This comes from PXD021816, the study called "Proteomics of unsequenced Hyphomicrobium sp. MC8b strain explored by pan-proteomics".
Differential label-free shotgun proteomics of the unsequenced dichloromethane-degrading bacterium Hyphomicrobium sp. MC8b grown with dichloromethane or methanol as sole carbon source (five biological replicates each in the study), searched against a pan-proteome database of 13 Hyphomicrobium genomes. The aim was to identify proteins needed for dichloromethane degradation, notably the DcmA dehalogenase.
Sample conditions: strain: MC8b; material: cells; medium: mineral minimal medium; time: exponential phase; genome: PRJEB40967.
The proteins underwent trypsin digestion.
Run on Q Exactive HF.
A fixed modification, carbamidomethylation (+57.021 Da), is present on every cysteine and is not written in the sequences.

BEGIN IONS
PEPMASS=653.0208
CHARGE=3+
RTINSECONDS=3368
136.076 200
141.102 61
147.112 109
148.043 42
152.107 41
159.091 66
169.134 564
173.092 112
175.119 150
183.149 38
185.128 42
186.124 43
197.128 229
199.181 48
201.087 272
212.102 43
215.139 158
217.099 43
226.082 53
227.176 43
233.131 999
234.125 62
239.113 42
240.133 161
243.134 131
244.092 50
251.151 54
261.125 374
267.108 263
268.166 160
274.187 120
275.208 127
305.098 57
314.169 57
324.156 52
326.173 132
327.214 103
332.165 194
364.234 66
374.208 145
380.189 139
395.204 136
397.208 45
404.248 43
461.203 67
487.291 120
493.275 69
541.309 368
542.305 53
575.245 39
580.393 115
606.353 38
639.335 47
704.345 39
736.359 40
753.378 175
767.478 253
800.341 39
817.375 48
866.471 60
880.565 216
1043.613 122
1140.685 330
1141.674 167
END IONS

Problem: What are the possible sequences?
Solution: M[+15.9949]IAELENPYILIHEKK - almost certain, 99%

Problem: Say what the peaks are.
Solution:
immonium Y 136.08
y(1) 147.11
internal AE-CO 173.09
internal IA 185.13
b(2)-CH4SO 197.13
internal IL-CO 199.18
internal AE 201.09
internal NP 212.10
internal EL-CO 215.14
internal EN-H2O 226.08
internal IL 227.18
a(2) 233.13
internal HE-CO 239.11
internal EL 243.13
internal EN 244.09
internal IH 251.15
b(2) 261.13
internal HE 267.11
b(3)-CH4SO 268.17
y(2) 275.21
internal IAE 314.17
b(3) 332.17
internal LIH 364.23
internal PYI 374.21
internal HEK 395.20
b(4)-CH4SO 397.21
y(3) 404.25
b(4) 461.20
internal PYIL 487.29
internal LIHE 493.28
y(4) 541.31
b(6)-CH4SO 639.34
b(7)-CH4SO 753.38
y(6) 767.48
b(7)-NH3 800.34
b(7) 817.38
y(7) 880.57
y(8) 1043.61
y(9) 1140.69

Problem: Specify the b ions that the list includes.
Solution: b2, b3, b4 and b7.

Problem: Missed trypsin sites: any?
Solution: 1 in total, after K15.

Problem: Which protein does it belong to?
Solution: Chaperonin GroEL (groEL, A0A1I7MYD5, Hyphomicrobium facile), residues 210 to 225.

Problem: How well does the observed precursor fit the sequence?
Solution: That is an error of +0.8 ppm, since the calculated m/z is 653.0203.